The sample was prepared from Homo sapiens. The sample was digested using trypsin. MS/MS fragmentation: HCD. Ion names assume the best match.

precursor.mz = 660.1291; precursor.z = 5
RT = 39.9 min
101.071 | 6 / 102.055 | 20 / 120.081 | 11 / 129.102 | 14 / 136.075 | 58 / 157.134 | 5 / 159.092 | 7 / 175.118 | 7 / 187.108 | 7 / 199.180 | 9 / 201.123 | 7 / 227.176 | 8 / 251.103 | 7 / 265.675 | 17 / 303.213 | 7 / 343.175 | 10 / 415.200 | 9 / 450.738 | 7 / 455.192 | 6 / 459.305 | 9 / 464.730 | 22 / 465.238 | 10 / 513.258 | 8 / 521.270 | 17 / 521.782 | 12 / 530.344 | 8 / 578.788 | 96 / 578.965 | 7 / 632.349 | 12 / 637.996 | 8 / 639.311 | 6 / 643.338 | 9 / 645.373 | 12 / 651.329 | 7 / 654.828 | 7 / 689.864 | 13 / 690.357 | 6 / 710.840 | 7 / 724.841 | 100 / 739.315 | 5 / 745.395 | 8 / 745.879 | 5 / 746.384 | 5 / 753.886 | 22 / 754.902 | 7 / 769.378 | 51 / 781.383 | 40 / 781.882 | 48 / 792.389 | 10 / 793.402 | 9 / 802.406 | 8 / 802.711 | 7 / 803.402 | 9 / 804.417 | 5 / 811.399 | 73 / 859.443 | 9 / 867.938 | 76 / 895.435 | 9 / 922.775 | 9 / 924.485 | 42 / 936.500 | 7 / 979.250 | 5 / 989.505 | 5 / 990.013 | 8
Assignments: y1+ +R = 175.12; y2+ +K = 303.21; y4+ +GV = 459.31; y5+ +A = 530.34; y5++ = 265.68; y6+ +D = 645.37; y11++ = 632.35; y12++ +D = 689.86; y13++ +Q = 753.89; y14++ +D = 811.40; y15++ +I = 867.94; y15+++ = 578.97; y16++ +L = 924.49; b6++ = 343.18; b8++ +GS = 415.20; b9++ +V = 464.73; b10++ +I = 521.27; b11++ +D = 578.79; b13++ +YE = 724.84; b14++ +L = 781.38; b16++ +ID = 895.44; b21+++ = 792.39; b24+++ +LYD = 922.78; y14-H2O++ = 802.41; y15-NH3++ = 859.44; int(SV) = 187.11; int(LI-CO) = 199.18; int(LI) = 227.18; imm. Q = 101.07; imm. E = 102.06; imm. Y = 136.08; b14++ iso1 = 781.88
Top hit: GRRAEDGSVIDYELIDQDARDLYDAGVKR selected as M+1
P(correct): 90%
Also possible: none
PTMs: none
Chemical formula: C139H223N43O50
Calculated mass: 3294.6229 Da
Protein match: Annexin A2 (ANXA2, P07355)
Residues: 177-205
Organism: Homo sapiens